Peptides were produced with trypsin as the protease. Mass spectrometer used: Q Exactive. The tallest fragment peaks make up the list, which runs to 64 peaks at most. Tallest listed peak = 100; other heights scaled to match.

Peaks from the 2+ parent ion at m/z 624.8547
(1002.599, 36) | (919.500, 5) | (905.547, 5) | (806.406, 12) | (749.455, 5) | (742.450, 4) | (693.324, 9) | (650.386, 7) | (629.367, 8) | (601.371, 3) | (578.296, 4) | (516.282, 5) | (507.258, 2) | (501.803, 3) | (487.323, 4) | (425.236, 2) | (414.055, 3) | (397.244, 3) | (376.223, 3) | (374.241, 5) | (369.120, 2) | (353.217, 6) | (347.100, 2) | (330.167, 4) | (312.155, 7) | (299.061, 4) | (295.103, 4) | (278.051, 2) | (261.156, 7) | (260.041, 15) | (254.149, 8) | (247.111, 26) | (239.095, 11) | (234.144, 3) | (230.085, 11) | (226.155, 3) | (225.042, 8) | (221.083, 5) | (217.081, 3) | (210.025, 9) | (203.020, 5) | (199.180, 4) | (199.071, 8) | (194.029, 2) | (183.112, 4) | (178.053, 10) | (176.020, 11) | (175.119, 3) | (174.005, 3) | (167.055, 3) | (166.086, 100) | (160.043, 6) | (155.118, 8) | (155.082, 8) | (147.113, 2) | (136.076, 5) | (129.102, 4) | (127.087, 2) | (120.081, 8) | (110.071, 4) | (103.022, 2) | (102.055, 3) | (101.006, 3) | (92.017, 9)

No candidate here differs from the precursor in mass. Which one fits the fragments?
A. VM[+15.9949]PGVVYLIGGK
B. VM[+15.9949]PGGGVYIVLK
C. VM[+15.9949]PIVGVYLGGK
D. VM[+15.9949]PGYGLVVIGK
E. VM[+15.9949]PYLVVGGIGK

Candidate A: VM[+15.9949]PGVVYLIGGK. The matched b and y ions number 10 for A, 5 for B, 7 for C, 5 for D and 6 for E.

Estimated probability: 0.99
Annotation:
1002.60,y(10)
247.11,b(2)
629.37,int(PGVVYL)
254.15,int(PGV)
261.16,y(3)
650.39,y(6)
353.22,int(PGVV)
905.55,y(9)
516.28,int(PGVVY)
749.46,y(7)
374.24,y(4)
136.08,imm. Y
487.32,y(5)
129.10,y(1)-H2O
183.11,b(2)-CH4SO
376.22,int(VYL)
501.80,y(10)^2
147.11,y(1)
Another precursor seems to contribute: ESLLLDAC[+57.0215]LSK/2 at m/z 624.83, with b(2) 217.08, y(2) 234.14, b(3) 330.17, y(4) 507.26, y(5) 578.30, y(6) 693.32, y(7) 806.41